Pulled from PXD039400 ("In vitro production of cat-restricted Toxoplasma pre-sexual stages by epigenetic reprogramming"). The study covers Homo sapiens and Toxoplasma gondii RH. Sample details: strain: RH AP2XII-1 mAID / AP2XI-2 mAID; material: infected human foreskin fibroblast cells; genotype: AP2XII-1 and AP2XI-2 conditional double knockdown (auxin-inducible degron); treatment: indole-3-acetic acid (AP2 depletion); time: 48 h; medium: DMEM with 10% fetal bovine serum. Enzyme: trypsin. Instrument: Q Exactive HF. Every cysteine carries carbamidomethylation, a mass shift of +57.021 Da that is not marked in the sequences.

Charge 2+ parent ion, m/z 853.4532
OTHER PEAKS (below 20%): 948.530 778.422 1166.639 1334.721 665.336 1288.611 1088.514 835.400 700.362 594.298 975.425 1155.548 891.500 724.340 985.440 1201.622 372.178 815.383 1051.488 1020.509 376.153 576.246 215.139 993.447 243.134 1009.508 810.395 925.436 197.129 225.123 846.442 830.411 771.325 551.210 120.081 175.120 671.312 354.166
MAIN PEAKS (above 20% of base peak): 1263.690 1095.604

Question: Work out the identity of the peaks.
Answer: 175.120 y(1) +R | 594.298 y(6) | 665.336 y(7) +A | 778.422 y(8) +L | 891.500 y(9) +L | 948.530 y(10) +G | 1095.604 y(11) +F | 1166.639 y(12) +A | 1263.690 y(13) +P | 1334.721 y(14) +A | 243.134 b(2) +EL | 372.178 b(3) +E | 815.383 b(8) | 225.123 b(2)-H2O | 354.166 b(3)-H2O | 215.139 a(2) | 120.081 Imm-F

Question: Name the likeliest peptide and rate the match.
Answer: ELEAPAFGLLAGYGAAR - 0.99

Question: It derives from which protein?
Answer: ARID/BRIGHT DNA-binding domain-containing protein (BN1205_005630, A0A0F7VAL4, Toxoplasma gondii), residues 930 to 946; it is shared, with other genes numbering 1.

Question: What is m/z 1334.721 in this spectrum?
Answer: mz=1334.721; ion=y(14); description=the last 14 residues (APAFGLLAGYGAAR), charge 1+

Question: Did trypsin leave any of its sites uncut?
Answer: No missed sites.

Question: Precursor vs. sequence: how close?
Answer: The mass error is +4.9 ppm, as the calculated m/z is 853.4490.